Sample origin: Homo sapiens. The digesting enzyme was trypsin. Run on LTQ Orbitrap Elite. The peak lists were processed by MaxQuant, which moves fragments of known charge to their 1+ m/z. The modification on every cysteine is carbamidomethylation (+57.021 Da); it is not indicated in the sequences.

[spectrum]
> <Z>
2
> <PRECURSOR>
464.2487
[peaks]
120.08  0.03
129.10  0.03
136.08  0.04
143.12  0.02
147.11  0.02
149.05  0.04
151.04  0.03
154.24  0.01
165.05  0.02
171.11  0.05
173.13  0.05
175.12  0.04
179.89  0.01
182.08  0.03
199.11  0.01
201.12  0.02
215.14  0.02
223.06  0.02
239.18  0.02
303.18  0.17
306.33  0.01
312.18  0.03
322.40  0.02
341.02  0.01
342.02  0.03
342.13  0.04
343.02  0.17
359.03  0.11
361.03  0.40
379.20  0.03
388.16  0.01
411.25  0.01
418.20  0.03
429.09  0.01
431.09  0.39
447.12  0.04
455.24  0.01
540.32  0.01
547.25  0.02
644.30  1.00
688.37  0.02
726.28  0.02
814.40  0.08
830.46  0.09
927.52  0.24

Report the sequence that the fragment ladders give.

In neutral form, the 2+ precursor at m/z 464.2487 has a mass of 926.483 Da.

y ladder, read from the C-terminal end, beginning with water plus a proton (19.018):
y1 175.12: +156.10 = R
y2 303.18: +128.06 = Q
y3 418.20: +115.02 = D
y4 547.25: +129.05 = E
y5 644.30: +97.05 = P
y7 814.40: +170.10 = a gap (could be A + V, or G + L/I, in either order)
What is left from the last y ion to MH+: 113.09 = L/I

So far the sequence reads L[170.10 Da]PEDQR, with masses in place of the unread parts. Any L could be I.

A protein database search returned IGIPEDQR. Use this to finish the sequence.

GI accounts for the 170.10 gap (calc. 170.106).
Whole peptide: calculated 926.482 Da, measured 926.483.

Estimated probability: 99%
Labelled peaks:
175.12	y1+ +R
303.18	y2+ +Q
418.20	y3+ +D
547.25	y4+ +E
644.30	y5+ +P
379.20	y6++ +I
814.40	y7+ +G
171.11	b2+ +IG
143.12	a2+
455.24	prec-H2O++
342.13	internal-PED